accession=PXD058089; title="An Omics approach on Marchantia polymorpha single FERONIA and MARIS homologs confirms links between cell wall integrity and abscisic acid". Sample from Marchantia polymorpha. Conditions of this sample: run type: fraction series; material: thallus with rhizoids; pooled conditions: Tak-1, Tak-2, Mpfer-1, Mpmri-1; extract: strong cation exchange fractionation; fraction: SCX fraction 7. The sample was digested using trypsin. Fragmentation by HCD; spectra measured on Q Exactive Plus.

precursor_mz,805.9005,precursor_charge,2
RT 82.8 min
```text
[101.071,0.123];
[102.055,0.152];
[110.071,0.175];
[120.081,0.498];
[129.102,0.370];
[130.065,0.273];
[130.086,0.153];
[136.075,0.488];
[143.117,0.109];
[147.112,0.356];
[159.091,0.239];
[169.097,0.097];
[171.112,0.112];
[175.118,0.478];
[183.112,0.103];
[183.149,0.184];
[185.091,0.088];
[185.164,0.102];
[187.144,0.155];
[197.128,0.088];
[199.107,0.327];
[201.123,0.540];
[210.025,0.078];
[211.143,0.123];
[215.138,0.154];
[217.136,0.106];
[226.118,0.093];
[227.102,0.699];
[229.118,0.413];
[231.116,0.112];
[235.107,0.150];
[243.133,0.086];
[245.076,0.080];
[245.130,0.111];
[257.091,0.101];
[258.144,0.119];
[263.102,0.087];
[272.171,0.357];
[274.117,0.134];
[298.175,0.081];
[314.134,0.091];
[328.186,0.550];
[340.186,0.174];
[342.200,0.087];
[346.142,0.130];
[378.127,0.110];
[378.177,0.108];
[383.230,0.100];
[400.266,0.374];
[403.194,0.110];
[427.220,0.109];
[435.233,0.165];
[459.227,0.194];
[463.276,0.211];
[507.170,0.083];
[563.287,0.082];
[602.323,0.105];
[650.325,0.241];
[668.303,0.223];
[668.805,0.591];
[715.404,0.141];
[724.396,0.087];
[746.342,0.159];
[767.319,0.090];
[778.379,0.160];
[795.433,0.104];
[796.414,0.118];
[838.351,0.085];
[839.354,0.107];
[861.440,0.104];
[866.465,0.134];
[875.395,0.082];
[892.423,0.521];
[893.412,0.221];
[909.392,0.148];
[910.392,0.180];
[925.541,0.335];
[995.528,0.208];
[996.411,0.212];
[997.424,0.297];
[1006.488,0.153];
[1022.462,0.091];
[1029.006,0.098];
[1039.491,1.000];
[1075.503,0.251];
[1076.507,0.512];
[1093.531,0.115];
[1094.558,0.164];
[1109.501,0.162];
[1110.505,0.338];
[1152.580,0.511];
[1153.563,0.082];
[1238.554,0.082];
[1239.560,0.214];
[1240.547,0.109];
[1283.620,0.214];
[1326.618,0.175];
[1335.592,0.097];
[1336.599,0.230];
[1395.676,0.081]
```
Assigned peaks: {"immonium Q": 101.071, "immonium F": 120.081, "immonium Y": 136.075, "y1": 175.118, "a2": 201.123, "b2": 229.118, "y2": 272.171, "b3": 328.186, "int. DVM": 346.142, "y3": 435.233, "b4": 459.227, "y4": 563.287, "y5": 650.325, "y6": 778.379, "y7-NH3": 875.395, "y7": 892.423, "y8-NH3": 1022.462, "y8": 1039.491, "y9": 1152.580, "y10": 1283.620}
Sequence: LDVMLFNQSQYPR - 99%
Formula: C72H111N19O21S
Explained intensity: 34%
Order not shown by the fragments: L1-D2